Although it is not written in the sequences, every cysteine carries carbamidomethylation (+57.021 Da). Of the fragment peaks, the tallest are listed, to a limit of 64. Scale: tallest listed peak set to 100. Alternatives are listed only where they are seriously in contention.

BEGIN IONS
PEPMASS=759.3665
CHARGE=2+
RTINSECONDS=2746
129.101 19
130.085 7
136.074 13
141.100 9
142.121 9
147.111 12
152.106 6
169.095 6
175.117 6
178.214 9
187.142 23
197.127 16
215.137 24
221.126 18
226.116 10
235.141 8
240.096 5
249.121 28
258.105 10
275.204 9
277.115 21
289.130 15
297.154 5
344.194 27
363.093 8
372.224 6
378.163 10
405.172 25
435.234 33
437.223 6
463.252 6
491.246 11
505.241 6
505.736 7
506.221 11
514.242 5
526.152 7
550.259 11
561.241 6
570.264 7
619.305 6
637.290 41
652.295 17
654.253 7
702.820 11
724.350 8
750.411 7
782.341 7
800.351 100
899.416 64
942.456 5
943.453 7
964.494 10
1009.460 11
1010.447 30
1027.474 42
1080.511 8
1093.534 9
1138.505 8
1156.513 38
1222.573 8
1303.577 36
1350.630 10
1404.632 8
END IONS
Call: LTFEQVYSDCKK, probability 0.99
Mods: only the fixed ones
Molecular formula: C67H104N16O22S
Theoretical neutral mass: 1516.7232 Da
Precursor error: -3.1 ppm
Observed mass: 1516.718 Da
Peak identities: 129.10 is y1-H2O; 130.09 is y1-NH3; 136.07 is immonium Y; 147.11 is y1; 187.14 is a2; 197.13 is b2-H2O; 215.14 is b2; 221.13 is int TF-CO; 240.10 is int EQ-H2O; 249.12 is int TF; 258.11 is int EQ; 275.20 is y2; 277.12 is int FE; 289.13 is int CK; 344.19 is b3-H2O; 363.09 is int SDC; 378.16 is int TFE; 405.17 is int FEQ; 435.23 is y3; 463.25 is a4; 491.25 is b4; 505.24 is y8-H2O²⁺; 506.22 is int TFEQ; 514.24 is y8²⁺; 526.15 is int YSDC; 550.26 is y4; 619.31 is b5; 637.29 is y5; 652.30 is y10²⁺; 702.82 is y11²⁺; 782.34 is y6-H2O; 800.35 is y6; 899.42 is y7; 1009.46 is y8-H2O; 1010.45 is y8-NH3; 1027.47 is y8; 1138.51 is y9-H2O; 1156.51 is y9; 1303.58 is y10; 1404.63 is y11
Looks chimeric with: APGAEEYAQQDVLK/2 at m/z 759.87, with 169.10 is b2; 226.12 is b3; 297.15 is b4; 964.49 is y8; 1093.53 is y9; 1350.63 is y12

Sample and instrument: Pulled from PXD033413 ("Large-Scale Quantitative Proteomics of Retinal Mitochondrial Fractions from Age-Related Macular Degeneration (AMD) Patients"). organism=Homo sapiens. Sample conditions: material: retinal pigment epithelium, organelle-enriched fraction; clinical group: early AMD (Minnesota Grading System stage 2). Proteolytic enzyme: trypsin. The measurements were made on Orbitrap Fusion Lumos.